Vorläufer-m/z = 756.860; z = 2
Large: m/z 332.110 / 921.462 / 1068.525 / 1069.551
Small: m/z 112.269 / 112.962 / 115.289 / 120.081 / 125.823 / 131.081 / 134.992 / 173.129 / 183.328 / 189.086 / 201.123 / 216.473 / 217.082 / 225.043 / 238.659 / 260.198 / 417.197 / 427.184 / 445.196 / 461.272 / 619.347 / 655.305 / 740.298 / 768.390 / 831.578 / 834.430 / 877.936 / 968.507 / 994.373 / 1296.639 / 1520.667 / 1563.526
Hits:
1) SEDLFSSQSASNLK (99%)
PTMs: none
Explained intensity: 65%
Bonds covered: 8 of 13
Taxon: Homo sapiens
Neutral mass: 1511.705 Da
Order not shown by the fragments: S1-E2, S7-Q8, S9-A10, S11-N12, L13-K14
Marked peaks: y2 at 260.198 | y4 at 461.272 | y6 at 619.347 | y8 at 834.430 | y9 at 921.462 | y10 at 1068.525 | y12 at 1296.639 | b2 at 217.082 | b3 at 332.110 | b4 at 445.196 | b4-H2O at 427.184 | a2 at 189.086 | a4 at 417.197 | imm(F) at 120.081

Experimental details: The specimen is from Homo sapiens. The fragments were produced by HCD.